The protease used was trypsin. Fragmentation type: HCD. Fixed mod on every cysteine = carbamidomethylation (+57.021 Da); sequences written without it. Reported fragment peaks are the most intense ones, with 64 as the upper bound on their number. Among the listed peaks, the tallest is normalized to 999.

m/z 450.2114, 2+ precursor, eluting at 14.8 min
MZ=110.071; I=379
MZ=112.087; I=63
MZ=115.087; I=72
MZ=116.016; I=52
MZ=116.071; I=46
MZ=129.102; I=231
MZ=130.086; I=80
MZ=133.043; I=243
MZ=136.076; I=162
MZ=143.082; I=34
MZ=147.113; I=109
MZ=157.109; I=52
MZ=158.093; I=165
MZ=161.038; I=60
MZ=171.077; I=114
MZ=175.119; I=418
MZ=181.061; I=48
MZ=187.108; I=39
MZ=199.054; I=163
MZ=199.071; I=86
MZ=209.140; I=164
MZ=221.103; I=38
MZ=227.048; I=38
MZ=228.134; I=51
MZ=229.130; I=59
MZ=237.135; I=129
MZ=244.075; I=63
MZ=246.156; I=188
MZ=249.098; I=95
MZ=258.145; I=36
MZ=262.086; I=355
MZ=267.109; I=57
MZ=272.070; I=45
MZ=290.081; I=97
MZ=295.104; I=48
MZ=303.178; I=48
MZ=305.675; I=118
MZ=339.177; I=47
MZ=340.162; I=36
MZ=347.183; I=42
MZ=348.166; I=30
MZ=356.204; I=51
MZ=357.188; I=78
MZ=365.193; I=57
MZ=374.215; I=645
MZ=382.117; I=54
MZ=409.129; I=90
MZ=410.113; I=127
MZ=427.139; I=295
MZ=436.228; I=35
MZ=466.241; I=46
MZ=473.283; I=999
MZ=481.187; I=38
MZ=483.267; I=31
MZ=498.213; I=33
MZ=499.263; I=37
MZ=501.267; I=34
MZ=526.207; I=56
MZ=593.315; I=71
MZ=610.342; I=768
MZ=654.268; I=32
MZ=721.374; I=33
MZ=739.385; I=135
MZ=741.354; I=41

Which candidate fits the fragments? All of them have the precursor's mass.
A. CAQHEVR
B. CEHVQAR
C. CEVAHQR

Candidate B, CEHVQAR. Tally of matched b and y ions: 3 for A, 11 for B and 6 for C.

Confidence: 0.99
Peak annotations:
- 473.283: y4
- 610.342: y5
- 374.215: y3
- 175.119: y1
- 110.071: imm(H)
- 262.086: a2
- 427.139: b3
- 133.043: a1
- 246.156: y2
- 158.093: y1-NH3
- 209.140: int(HV-CO)
- 739.385: y6
- 237.135: int(HV)
- 305.675: y5++
- 290.081: b2
- 249.098: int(EH-H2O)
- 409.129: b3-H2O
- 357.188: y3-NH3
- 593.315: y5-NH3
- 112.087: imm(R-NH3)
- 229.130: y2-NH3
- 267.109: int(EH)
- 365.193: int(HVQ)
- 526.207: b4
- 157.109: y1-H2O
- 228.134: int(VQ)
- 356.204: y3-H2O
- 272.070: b2-H2O
- 436.228: int(HVQA)
- 721.374: y6-H2O
- 498.213: a4
- 654.268: b5